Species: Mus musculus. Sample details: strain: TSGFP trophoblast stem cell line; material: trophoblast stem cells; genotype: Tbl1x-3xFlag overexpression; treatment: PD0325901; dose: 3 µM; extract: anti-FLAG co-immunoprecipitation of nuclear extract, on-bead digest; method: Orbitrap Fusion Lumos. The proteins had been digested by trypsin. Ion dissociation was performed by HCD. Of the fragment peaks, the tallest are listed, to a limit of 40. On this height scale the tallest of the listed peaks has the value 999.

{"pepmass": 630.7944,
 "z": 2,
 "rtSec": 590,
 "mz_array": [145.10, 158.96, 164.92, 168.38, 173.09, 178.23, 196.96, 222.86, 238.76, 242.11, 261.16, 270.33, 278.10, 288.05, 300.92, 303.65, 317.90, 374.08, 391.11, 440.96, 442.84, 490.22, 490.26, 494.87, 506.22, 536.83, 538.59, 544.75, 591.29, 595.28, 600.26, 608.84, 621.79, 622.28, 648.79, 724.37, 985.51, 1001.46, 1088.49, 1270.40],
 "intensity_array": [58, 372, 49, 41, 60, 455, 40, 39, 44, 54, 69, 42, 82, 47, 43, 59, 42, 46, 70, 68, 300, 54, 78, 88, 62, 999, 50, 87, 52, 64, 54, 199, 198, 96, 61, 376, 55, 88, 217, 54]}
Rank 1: ATSC[Methylthio]KPHTQNK
ID confidence: very high
Molecular formula: C50H85N17O17S2
Calculated monoisotopic mass: 1259.5751 Da
Mass error: -0.7 ppm
Matched intensity: 30%
Source protein: Zinc finger MYM-type protein 4 (Zmym4, A2A791)
Position in protein: 957-967
Taxon: Mus musculus
Precursor neutral mass: 1259.574 Da
Stretches of unproven order: C4-K5, P6-H7, T8-Q9, N10-K11
Ions assigned:
- a2, 145.10
- b2, 173.09
- b3-H2O, 242.11
- y2, 261.16
- b4-H2O, 391.11
- y4, 490.26
- y9(2+), 544.75
- y10(2+), 595.28
- parent-H2O(2+), 621.79
- parent-NH3(2+), 622.28
- y6, 724.37
- y8, 1001.46
- y9, 1088.49